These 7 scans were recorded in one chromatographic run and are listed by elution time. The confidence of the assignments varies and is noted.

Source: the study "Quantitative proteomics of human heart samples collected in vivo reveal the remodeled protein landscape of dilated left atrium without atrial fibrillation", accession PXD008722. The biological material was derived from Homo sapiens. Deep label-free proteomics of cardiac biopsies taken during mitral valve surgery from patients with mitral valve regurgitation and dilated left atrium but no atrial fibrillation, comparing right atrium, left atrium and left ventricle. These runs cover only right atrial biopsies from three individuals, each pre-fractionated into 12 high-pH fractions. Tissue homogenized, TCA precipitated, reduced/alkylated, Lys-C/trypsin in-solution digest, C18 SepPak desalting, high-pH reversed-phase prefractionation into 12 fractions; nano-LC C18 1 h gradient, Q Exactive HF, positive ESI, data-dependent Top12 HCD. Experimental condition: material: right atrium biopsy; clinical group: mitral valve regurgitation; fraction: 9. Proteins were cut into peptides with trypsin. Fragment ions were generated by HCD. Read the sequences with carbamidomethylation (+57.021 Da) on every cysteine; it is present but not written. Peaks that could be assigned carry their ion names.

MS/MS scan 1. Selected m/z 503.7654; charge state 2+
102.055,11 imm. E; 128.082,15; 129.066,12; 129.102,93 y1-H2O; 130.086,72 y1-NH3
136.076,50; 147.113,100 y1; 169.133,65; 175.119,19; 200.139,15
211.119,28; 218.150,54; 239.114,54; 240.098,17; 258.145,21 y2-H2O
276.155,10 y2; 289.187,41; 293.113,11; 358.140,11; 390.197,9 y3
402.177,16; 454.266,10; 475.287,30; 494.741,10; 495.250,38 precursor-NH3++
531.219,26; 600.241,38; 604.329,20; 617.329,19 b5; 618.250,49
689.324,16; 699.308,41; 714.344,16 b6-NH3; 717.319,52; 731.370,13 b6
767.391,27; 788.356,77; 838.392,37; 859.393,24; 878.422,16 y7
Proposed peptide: KVLM[Oxidation]ENEK (likely)
Precursor neutral mass: 1005.516 Da

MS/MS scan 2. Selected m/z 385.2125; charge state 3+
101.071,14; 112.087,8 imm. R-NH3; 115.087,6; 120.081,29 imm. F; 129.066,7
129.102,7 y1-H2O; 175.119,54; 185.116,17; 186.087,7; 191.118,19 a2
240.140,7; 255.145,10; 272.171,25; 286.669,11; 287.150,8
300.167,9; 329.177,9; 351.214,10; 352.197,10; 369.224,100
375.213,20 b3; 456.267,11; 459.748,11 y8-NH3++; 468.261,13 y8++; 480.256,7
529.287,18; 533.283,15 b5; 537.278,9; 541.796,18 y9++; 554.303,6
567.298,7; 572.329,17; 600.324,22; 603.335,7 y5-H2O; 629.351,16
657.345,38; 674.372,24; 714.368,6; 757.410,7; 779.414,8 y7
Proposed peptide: AFRASSHLHK (likely)
Precursor neutral mass: 1152.616 Da

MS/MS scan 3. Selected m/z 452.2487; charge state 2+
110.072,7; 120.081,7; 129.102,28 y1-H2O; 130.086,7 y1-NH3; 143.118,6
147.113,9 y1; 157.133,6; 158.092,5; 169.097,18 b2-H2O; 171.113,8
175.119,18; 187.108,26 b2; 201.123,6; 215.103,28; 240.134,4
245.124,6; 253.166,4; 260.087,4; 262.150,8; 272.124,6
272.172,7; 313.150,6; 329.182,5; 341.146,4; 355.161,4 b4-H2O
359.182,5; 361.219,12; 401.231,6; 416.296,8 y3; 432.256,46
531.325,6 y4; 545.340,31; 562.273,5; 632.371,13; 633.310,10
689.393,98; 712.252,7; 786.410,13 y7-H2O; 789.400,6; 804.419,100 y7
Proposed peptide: VSEGDLRK (very likely)
Mods: none
Chemical formula: C37H66N12O14
Intensity explained: 36%
Cleavages seen: 5 of 7
Organism: Homo sapiens
Precursor neutral mass: 902.483 Da
Order taken from the database: E3-G4, L6-R7

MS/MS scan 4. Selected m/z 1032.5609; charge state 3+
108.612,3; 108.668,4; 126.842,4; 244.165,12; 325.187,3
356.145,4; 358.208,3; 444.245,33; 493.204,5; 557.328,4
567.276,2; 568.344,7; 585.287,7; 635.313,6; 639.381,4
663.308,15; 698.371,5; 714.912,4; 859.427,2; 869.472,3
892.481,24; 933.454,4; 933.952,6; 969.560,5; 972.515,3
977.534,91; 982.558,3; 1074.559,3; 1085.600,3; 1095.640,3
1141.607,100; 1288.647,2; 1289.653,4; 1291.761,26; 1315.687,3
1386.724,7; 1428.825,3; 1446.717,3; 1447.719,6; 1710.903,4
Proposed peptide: no reliable match
Precursor neutral mass: 3094.661 Da

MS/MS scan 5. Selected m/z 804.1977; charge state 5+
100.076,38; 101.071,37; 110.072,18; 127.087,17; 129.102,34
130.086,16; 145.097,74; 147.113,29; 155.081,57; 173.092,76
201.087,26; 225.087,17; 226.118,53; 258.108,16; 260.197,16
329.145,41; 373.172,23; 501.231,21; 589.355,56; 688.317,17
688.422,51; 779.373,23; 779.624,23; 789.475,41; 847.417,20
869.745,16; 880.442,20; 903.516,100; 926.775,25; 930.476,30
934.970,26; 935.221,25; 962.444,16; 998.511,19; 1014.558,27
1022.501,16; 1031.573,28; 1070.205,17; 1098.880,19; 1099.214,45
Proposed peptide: unknown
Precursor neutral mass: 4015.952 Da

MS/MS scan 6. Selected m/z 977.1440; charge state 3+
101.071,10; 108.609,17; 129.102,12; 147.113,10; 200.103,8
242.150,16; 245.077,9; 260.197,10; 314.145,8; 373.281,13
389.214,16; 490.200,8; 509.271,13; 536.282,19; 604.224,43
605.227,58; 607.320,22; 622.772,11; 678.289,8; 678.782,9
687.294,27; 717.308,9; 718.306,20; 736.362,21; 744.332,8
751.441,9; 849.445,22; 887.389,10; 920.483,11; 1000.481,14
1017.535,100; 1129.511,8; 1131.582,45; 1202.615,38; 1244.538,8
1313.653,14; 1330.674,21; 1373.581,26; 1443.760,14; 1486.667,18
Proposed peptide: unassigned
Precursor neutral mass: 2928.410 Da

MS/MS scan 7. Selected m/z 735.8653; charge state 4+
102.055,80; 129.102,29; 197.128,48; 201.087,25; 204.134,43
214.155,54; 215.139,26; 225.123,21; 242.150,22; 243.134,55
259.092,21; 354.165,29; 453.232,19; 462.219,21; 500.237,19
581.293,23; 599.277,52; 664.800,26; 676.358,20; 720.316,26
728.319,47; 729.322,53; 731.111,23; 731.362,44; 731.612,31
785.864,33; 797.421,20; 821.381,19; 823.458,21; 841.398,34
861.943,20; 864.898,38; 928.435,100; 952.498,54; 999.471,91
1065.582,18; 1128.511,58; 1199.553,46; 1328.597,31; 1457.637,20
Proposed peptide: no reliable match
Precursor neutral mass: 2939.432 Da